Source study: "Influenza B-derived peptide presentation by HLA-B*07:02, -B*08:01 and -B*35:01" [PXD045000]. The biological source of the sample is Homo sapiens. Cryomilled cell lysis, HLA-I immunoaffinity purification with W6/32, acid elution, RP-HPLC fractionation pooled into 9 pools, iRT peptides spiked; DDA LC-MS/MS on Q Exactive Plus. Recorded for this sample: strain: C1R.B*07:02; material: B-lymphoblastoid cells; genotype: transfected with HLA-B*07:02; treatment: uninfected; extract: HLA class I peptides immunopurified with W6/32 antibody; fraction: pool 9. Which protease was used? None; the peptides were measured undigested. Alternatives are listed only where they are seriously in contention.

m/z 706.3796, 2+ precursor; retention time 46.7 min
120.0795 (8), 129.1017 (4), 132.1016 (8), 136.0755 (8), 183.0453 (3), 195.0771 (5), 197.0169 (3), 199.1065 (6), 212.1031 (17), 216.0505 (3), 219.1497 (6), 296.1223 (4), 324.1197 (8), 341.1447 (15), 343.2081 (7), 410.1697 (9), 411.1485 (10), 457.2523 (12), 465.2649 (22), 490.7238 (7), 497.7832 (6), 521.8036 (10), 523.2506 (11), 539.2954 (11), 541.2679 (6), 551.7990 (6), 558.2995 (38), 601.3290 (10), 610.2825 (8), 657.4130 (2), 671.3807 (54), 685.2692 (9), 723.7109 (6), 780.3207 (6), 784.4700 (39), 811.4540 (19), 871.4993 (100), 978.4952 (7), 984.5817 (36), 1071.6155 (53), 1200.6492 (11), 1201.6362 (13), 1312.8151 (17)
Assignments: 195.0771 b2-17 | 212.1031 b2 | 324.1197 b3-17 | 341.1447 b3 | 343.2081 y3 | 410.1697 b4-18 | 411.1485 b4-17 | 457.2523 y4 | 523.2506 b5-18 | 541.2679 b5 | 558.2995 y5 | 610.2825 b6-18 | 671.3807 y6 | 784.4700 y7 | 871.4993 y8 | 984.5817 y9 | 1071.6155 y10 | 1200.6492 y11
Peptide: NPESLSILTNPRA
Est. probability: 0.99
Elemental formula: C60H102N18O21 | Monoisotopic mass: 1410.7467 Da | Precursor mass error: -1.4 ppm | Source protein: Ubiquilin-4 (UBQLN4, Q9NRR5) | Organism: Homo sapiens | Measured neutral mass: 1410.745 Da | Residues whose order the peaks leave open: N1-P2, P11-A13